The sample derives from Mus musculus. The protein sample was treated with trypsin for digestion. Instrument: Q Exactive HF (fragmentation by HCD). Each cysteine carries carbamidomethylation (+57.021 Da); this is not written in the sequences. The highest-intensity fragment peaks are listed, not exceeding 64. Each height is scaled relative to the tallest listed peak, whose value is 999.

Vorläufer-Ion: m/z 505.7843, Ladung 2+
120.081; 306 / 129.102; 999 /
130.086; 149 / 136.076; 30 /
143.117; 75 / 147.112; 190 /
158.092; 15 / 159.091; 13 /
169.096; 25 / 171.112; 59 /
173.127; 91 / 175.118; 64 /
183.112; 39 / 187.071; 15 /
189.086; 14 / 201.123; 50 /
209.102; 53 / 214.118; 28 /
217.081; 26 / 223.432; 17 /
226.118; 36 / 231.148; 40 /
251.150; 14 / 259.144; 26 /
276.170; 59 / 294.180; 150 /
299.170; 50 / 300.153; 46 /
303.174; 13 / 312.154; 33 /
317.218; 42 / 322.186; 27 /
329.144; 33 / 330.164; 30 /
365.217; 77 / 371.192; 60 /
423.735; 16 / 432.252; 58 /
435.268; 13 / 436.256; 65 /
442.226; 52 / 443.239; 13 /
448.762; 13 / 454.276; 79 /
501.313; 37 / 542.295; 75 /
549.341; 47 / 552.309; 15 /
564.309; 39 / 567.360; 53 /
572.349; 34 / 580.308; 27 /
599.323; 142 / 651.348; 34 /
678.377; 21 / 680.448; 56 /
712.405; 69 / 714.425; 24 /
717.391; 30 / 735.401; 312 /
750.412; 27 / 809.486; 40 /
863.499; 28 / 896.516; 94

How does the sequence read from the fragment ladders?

The precursor appears at m/z 505.7843 with charge 2+; its neutral mass is 1009.554 Da.

y fragments, read from the C-terminus, starting with one water and one proton (19.018):
y1 147.112: +128.094 = K
y2 294.180: +147.068 = F
y3 365.217: +71.037 = A
y4 436.256: +71.039 = A
y5 549.341: +113.085 = L/I
y6 678.377: +129.036 = E
y7 735.401: +57.024 = G
y8 863.499: +128.098 = K
Remainder from the last y ion to MH+: 147.06 = F

b series (read from the N-terminus; start 1.007, a proton):
b2 276.170: +275.163 = a gap consistent with F + K
b? 717.391: +441.221 = a stretch that the mass alone does not identify
(MH+ - H2O) less the final b ion: 275.16 = a gap consistent with F + K

For the matched peptide, FKGEIAAFK, the calculated mass is 1009.560 Da. Caveat: nothing in these steps tells L from I.

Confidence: 99%
Fragment assignments:
- y1-18, 129.102
- y7, 735.401
- immonium F, 120.081
- y1, 147.112
- y2, 294.180
- y1-17, 130.086
- y3, 365.217
- y4, 436.256
- internal GEIA, 371.192
- b2, 276.170
- y8^2, 432.252
- y5, 549.341
- internal GEI, 300.153
- b7, 717.391
- y8, 863.499
- b2-17, 259.144
- y6, 678.377